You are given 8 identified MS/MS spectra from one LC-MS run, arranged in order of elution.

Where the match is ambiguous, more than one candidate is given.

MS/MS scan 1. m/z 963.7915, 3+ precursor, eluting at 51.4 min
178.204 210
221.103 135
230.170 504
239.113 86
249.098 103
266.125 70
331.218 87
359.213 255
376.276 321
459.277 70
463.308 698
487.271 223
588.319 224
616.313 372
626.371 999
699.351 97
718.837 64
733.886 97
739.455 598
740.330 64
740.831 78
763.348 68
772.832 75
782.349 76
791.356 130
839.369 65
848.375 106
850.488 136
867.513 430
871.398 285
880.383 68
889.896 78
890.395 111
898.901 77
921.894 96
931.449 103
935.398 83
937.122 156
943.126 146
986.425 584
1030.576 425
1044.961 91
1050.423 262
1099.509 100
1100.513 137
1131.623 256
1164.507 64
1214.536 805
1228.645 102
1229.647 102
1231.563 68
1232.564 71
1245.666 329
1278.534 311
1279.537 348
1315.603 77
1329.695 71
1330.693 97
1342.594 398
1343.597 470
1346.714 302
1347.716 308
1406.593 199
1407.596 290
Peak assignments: 376.276 = y1 +K(+229.16) | 463.308 = y2 +S | 626.371 = y3 +Y | 739.455 = y4 +I | 867.513 = y5 +Q | 1030.576 = y6 +Y | 1131.623 = y7 +T | 1245.666 = y8 +N | 1346.714 = y9 +T | 359.213 = b1 +(+229.16)-E | 487.271 = b2 +Q | 616.313 = b3 +E | 763.348 = b4 +M(+15.99) | 935.398 = b6 +GD | 1050.423 = b7 +D | 1278.534 = b9 +LD | 1406.593 = b10 +Q | 850.488 = y5-17 | 1228.645 = y8-17 | 1329.695 = y9-17 | 699.351 = b4-64 | 871.398 = b6-64 | 986.425 = b7-64 | 1099.509 = b8-64 | 1214.536 = b9-64 | 1342.594 = b10-64 | 921.894 = b14-17(2+) | 331.218 = a1 | 459.277 = a2 | 588.319 = a3 | 221.103 = int HT-18 | 239.113 = int HT | 266.125 = int QH | 230.170 = tag ion | 1100.513 = b8-64 isotope | 1229.647 = y8-17 isotope | 1279.537 = b9 isotope | 1330.693 = y9-17 isotope | 1343.597 = b10-64 isotope | 1347.716 = y9 isotope | 1407.596 = b10 isotope
Best match: (+229.16)-EQEM(+15.99)GDDLDQHTNTYQIYSK(+229.16) [very high, 99%]
Formula: C117[13C]8H191N29[15N]2O45S
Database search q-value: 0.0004
Protein match: Glycine N-acyltransferase-like protein (Gm4952, Q5FW57)

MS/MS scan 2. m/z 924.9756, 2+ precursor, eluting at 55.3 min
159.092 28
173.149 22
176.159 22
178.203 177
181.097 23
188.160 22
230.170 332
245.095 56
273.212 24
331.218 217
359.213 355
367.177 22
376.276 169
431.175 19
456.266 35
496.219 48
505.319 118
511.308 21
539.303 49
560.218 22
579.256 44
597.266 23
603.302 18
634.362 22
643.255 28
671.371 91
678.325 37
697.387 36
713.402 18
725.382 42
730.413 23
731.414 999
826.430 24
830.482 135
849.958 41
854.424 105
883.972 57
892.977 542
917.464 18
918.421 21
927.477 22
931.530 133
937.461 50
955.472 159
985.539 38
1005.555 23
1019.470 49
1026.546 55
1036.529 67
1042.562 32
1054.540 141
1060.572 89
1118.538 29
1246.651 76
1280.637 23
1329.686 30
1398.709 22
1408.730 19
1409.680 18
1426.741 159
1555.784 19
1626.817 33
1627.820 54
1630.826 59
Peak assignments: 376.276 = y1 +K(+229.16) | 505.319 = y2 +E | 634.362 = y3 +E | 731.414 = y4 +P | 830.482 = y5 +V | 931.530 = y6 +T | 1060.572 = y7 +E | 1246.651 = y8 +W | 359.213 = b1 +(+229.16)-E | 456.266 = b2 +P | 603.302 = b3 +M(+15.99) | 918.421 = b5 +WE | 1019.470 = b6 +T | 1118.538 = b7 +V | 713.402 = y4-18 | 1042.562 = y7-18 | 1329.686 = y9-64 | 1426.741 = y10-64 | 539.303 = b3-64 | 725.382 = b4-64 | 854.424 = b5-64 | 955.472 = b6-64 | 1054.540 = b7-64 | 1280.637 = b9-64 | 1409.680 = b10-64 | 331.218 = a1 | 892.977 = precursor-64(2+) | 245.095 = int PM(+15.99) | 431.175 = int PM(+15.99)W | 560.218 = int PM(+15.99)WE | 159.092 = imm W | 230.170 = tag ion
Best match: (+229.16)-EPM(+15.99)WETVPEEK(+229.16) [very high, 99%]
Formula: C77[13C]8H131N15[15N]2O26S
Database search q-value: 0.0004
Protein match: Small ribosomal subunit protein uS10m (Mrps10, Q80ZK0)

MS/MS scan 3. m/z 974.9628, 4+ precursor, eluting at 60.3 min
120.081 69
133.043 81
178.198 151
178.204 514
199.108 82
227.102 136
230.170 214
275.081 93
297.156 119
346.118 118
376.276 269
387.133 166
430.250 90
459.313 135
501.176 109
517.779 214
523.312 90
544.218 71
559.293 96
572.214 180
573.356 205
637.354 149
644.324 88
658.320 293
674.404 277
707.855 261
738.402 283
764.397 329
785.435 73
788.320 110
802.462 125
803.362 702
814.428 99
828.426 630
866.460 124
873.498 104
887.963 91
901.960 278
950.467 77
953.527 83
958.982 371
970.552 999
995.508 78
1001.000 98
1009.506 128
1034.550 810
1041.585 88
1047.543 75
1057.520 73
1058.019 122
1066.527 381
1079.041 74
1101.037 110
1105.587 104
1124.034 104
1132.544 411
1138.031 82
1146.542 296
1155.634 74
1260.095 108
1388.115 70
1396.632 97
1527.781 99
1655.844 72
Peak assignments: 376.276 = y1 +K(+229.16) | 523.312 = y2 +M(+15.99) | 637.354 = y3 +N | 738.402 = y4 +T | 866.460 = y5 +Q | 1034.550 = y7 +PA | 517.779 = y7(2+) | 1105.587 = y8 +A | 430.250 = b2 +(+229.16)-AE | 559.293 = b3 +E | 803.362 = b5 +ED | 658.320 = b9(2+) | 707.855 = b10(2+) +V | 1527.781 = b11 +L | 764.397 = b11(2+) | 1655.844 = b12 +Q | 828.426 = b12(2+) | 901.960 = b13(2+) +F | 958.982 = b14(2+) +N | 1009.506 = b15(2+) +T | 1066.527 = b16(2+) +N | 1146.542 = b17(2+) +C(+57.02) | 1396.632 = b21(2+) | 459.313 = y2-64 | 573.356 = y3-64 | 674.404 = y4-64 | 802.462 = y5-64 | 873.498 = y6-64 | 970.552 = y7-64 | 1041.585 = y8-64 | 1155.634 = y9-64 | 950.467 = b14-17(2+) | 1001.000 = b15-17(2+) | 1057.520 = b16-18(2+) | 1058.019 = b16-17(2+) | 1138.031 = b17-17(2+) | 1388.115 = b21-17(2+) | 199.108 = int PE-28 | 227.102 = int PE | 275.081 = int NC(+57.02) | 297.156 = int PAQ | 346.118 = int C(+57.02)NA | 387.133 = int C(+57.02)PE | 501.176 = int NC(+57.02)PE | 572.214 = int PEC(+57.02)NA | 120.081 = imm F | 133.043 = imm C(cam) | 230.170 = tag ion
Best match: (+229.16)-AEEEDLRNEVLQFNTNC(+57.02)PEC(+57.02)NAPAQTNM(+15.99)K(+229.16) [very high, 99%]
Formula: C155[13C]8H260N44[15N]2O58S3
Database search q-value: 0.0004
Protein match: Zinc finger protein ZPR1 (Zpr1, Q62384)

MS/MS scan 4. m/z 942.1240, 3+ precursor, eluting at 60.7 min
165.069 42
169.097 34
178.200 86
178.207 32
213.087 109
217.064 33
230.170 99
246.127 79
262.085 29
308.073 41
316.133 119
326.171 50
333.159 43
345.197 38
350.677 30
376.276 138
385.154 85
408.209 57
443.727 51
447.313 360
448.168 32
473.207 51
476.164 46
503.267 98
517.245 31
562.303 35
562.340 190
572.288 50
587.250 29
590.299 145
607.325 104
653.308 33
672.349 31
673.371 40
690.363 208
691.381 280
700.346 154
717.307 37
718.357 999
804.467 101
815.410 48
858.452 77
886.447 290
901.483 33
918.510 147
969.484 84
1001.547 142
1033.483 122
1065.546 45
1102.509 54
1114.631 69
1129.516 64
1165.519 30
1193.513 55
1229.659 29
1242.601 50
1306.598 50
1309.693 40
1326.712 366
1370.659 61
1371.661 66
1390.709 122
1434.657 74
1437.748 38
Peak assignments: 376.276 = y1 +K(+229.16) | 447.313 = y2 +A | 562.340 = y3 +D | 691.381 = y4 +E | 804.467 = y5 +L | 918.510 = y6 +N | 1065.546 = y7 +M(+15.99) | 1390.709 = y10 +PDI | 345.197 = b1 +(+229.16)-D | 503.267 = b3 +GT | 590.299 = b4 +S | 718.357 = b5 +Q | 815.410 = b6 +P | 886.447 = b7 +A | 1033.483 = b8 +M(+15.99) | 1193.513 = b9 +C(+57.02) | 1306.598 = b10 +L | 1434.657 = b11 +Q | 673.371 = y4-18 | 901.483 = y6-17 | 1001.547 = y7-64 | 1114.631 = y8-64 | 1229.659 = y9-64 | 1326.712 = y10-64 | 572.288 = b4-18 | 700.346 = b5-18 | 969.484 = b8-64 | 1129.516 = b9-64 | 1242.601 = b10-64 | 1370.659 = b11-64 | 562.303 = a4 | 690.363 = a5 | 858.452 = a7 | 1165.519 = a9 | 169.097 = int PA | 213.087 = int PD | 262.085 = int M(+15.99)N | 308.073 = int M(+15.99)C(+57.02) | 316.133 = int PAM(+15.99) | 326.171 = int PDI | 473.207 = int PDIM(+15.99) | 476.164 = int PAM(+15.99)C(+57.02) | 587.250 = int PDIM(+15.99)N | 717.307 = int PAM(+15.99)C(+57.02)LQ | 230.170 = tag ion | 1371.661 = b11-64 isotope
Best match: (+229.16)-DGTSQPAM(+15.99)C(+57.02)LQPDIM(+15.99)NLEDAK(+229.16) [very high, 99%]
Formula: C111[13C]8H196N28[15N]2O42S3
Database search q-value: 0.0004
Protein match: Pyrethroid hydrolase Ces2a (Ces2a, Q8QZR3)

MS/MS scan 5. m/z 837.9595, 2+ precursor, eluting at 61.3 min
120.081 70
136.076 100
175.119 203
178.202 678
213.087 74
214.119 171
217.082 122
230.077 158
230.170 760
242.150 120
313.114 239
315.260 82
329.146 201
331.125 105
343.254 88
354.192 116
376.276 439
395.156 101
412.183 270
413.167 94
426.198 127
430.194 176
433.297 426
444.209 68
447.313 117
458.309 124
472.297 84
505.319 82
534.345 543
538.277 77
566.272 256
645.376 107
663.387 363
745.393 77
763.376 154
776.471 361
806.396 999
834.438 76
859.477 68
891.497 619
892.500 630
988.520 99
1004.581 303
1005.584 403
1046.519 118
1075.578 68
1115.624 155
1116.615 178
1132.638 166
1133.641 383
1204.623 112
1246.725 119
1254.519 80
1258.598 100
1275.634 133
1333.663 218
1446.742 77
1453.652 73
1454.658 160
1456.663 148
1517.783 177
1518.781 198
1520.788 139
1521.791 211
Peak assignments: 175.119 = y1 +R | 458.309 = y4 +GLL | 343.254 = b1 +(+229.16)-I | 472.297 = b2 +E | 745.393 = b5 +EGS | 315.260 = a1 | 230.170 = tag ion
Best match: (+229.16)-IEEGSLETEGLLR [high, 90%]
Formula: C69[13C]4H124N17[15N]O26
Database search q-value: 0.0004
Protein match: Rho GTPase-activating protein 18 (Arhgap18, Q8K0Q5)

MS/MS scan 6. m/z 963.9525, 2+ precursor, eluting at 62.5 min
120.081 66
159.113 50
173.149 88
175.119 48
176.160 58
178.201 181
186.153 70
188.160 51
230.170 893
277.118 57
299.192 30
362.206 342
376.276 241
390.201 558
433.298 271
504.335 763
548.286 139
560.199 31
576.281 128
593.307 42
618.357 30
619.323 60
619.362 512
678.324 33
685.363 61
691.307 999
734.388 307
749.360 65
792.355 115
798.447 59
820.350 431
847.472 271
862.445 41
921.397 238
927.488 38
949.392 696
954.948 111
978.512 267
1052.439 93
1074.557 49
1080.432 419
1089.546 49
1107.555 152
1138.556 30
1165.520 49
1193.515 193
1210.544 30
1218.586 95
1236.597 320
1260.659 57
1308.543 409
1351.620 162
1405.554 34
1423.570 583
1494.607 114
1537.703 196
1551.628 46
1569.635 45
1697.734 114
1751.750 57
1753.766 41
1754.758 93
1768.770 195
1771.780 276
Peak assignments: 376.276 = y1 +K(+229.16) | 433.298 = y2 +G | 504.335 = y3 +A | 619.362 = y4 +D | 734.388 = y5 +D | 847.472 = y6 +L | 978.512 = y7 +M | 1107.555 = y8 +E | 1236.597 = y9 +E | 1351.620 = y10 +D | 1537.703 = y11 +W | 390.201 = b1 +(+229.16)-C(+57.02) | 576.281 = b2 +W | 691.307 = b3 +D | 820.350 = b4 +E | 949.392 = b5 +E | 1080.432 = b6 +M | 1193.515 = b7 +L | 1308.543 = b8 +D | 1423.570 = b9 +D | 1494.607 = b10 +A | 1551.628 = b11 +G | 1089.546 = y8-18 | 1218.586 = y9-18 | 1405.554 = b9-18 | 362.206 = a1 | 548.286 = a2 | 792.355 = a4 | 921.397 = a5 | 1052.439 = a6 | 1165.520 = a7 | 954.948 = precursor-18(2+) | 560.199 = int WDEE | 230.170 = tag ion
Best match: (+229.16)-C(+57.02)WDEEMLDDAGK(+229.16) [very high, 99%]
Formula: C76[13C]8H129N17[15N]2O28S2
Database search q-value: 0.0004
Protein match: Aldehyde oxidase 3 (Aox3, G3X982)

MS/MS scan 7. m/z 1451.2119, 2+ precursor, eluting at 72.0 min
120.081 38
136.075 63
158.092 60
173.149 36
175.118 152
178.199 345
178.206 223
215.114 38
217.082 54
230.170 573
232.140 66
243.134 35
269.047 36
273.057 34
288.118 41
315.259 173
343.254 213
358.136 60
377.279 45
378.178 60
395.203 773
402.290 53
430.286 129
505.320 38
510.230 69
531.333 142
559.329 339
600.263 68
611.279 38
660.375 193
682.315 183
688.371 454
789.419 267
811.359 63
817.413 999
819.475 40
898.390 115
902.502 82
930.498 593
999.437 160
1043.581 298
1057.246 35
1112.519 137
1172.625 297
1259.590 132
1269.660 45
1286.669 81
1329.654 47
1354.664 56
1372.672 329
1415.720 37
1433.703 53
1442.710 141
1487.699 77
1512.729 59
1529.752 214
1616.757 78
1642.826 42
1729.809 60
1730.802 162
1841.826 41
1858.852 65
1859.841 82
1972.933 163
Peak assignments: 175.118 = y1 +R | 232.140 = y2 +G | 395.203 = y3 +Y | 510.230 = y4 +D | 611.279 = y5 +T | 682.315 = y6 +A | 811.359 = y7 +E | 898.390 = y8 +S | 999.437 = y9 +T | 1112.519 = y10 +L | 1259.590 = y11 +F | 1372.672 = y12 +L | 1487.699 = y13 +D | 1729.809 = y15 +NQ | 1858.852 = y16 +E | 343.254 = b1 +(+229.16)-L | 430.286 = b2 +S | 559.329 = b3 +E | 688.371 = b4 +E | 817.413 = b5 +E | 930.498 = b6 +I | 1043.581 = b7 +L | 1172.625 = b8 +E | 1286.669 = b9 +N | 1529.752 = b11 +QD | 1642.826 = b12 +L | 158.092 = y1-17 | 215.114 = y2-17 | 378.178 = y3-17 | 1354.664 = y12-18 | 1841.826 = y16-17 | 1512.729 = b11-17 | 315.259 = a1 | 402.290 = a2 | 531.333 = a3 | 660.375 = a4 | 789.419 = a5 | 902.502 = a6 | 1442.710 = precursor-17(2+) | 217.082 = int SE | 243.134 = int EI | 288.118 = int SEA | 358.136 = int NQD | 120.081 = imm F | 136.075 = imm Y | 230.170 = tag ion | 1859.841 = y16 isotope
Best match: (+229.16)-LSEEEILENQDLFLTSEATDYGR [very high, 99%]
Formula: C123[13C]4H198N29[15N]O47
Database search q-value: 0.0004
Protein match: Reticulocalbin-2 (Rcn2, Q8BP92)

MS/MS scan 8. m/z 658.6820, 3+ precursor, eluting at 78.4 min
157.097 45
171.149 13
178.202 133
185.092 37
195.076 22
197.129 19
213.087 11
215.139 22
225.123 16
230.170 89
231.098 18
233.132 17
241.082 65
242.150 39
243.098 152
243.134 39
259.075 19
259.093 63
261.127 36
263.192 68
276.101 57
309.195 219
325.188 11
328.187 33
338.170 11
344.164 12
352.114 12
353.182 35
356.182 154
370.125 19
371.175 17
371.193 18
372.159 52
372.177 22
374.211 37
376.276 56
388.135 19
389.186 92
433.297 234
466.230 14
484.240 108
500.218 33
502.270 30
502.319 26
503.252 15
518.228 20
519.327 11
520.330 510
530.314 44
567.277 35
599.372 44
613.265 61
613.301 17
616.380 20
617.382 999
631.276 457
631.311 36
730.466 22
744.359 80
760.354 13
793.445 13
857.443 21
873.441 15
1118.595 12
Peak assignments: 376.276 = y1 +K(+229.16) | 433.297 = y2 +G | 520.330 = y3 +S | 617.382 = y4 +P | 309.195 = y4(2+) | 730.466 = y5 +I | 243.098 = b2 +(+42.01)-AE | 356.182 = b3 +L | 484.240 = b4 +Q | 631.276 = b5 +M(+15.99) | 744.359 = b6 +L | 857.443 = b7 +L | 502.319 = y3-18 | 599.372 = y4-18 | 338.170 = b3-18 | 466.230 = b4-18 | 567.277 = b5-64 | 613.265 = b5-18 | 793.445 = b7-64 | 328.187 = a3 | 157.097 = int PS-28 | 185.092 = int PS | 215.139 = int EL-28 | 225.123 = int EL-18 | 231.098 = int EE-28 | 233.132 = int M(+15.99)L-28 | 241.082 = int EE-18 | 242.150 = int LQ | 243.134 = int EL | 259.093 = int EE | 261.127 = int M(+15.99)L | 276.101 = int QM(+15.99) | 353.182 = int ELQ-18 | 370.125 = int EEE-18 | 371.193 = int ELQ | 372.177 = int LEE | 374.211 = int M(+15.99)LL | 388.135 = int EEE | 389.186 = int LQM(+15.99) | 502.270 = int LQM(+15.99)L | 503.252 = int M(+15.99)LLE | 518.228 = int ELQM(+15.99) | 230.170 = tag ion
Best match: (+42.01)-AELQM(+15.99)LLEEEIPSGK(+229.16) [very high, 99%]
Formula: C83[13C]4H145N18[15N]O30S
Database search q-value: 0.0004
Protein match: Abl interactor 1 (Abi1, Q8CBW3)

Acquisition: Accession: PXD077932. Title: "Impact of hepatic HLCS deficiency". The specimen is from Mus musculus. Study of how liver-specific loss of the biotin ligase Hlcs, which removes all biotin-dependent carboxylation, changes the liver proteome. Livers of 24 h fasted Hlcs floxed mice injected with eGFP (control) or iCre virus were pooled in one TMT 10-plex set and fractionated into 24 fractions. The sample: run type: fraction series; material: liver; genotype: Hlcs floxed; time: 24 h fasted; tmt mix: eGFP-injected control and iCre-injected Hlcs liver knockout; fraction: 20. Enzyme: trypsin. The fragmentation method was HCD, and the measurements were made on Orbitrap Fusion Lumos.